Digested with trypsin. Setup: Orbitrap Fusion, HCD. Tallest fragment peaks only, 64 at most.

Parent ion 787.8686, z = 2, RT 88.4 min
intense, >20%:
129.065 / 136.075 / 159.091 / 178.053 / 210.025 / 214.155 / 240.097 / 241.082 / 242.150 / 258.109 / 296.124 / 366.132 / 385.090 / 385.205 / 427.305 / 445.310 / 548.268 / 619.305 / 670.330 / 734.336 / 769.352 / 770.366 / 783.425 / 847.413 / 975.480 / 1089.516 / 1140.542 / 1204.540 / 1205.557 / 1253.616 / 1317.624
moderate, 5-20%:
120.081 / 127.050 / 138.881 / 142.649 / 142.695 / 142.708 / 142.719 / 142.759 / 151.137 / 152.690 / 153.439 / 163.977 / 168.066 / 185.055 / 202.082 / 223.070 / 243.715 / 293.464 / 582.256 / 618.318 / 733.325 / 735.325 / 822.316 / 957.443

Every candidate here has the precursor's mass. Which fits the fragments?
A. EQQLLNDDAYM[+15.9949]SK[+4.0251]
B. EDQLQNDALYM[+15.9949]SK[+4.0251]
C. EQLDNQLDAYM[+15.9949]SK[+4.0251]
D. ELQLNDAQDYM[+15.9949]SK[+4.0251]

EQLDNQLDAYM[+15.9949]SK[+4.0251], choice C. In terms of matched b and y ions, the counts are 7 for A, 5 for B, 11 for C and 4 for D.

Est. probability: 99%
Fragment ions: b2-H2O at 240.097, y6 at 734.336, y7 at 847.413, b2 at 258.109, y5 at 619.305, y10-CH4SO at 1140.542, y10 at 1204.540, y6-CH4SO at 670.330, immonium Y at 136.075, y4 at 548.268, y3 at 385.205, y9 at 1089.516, b2-NH3 at 241.082, y11 at 1317.624, y8 at 975.480, b5-H2O at 582.256, y1 at 151.137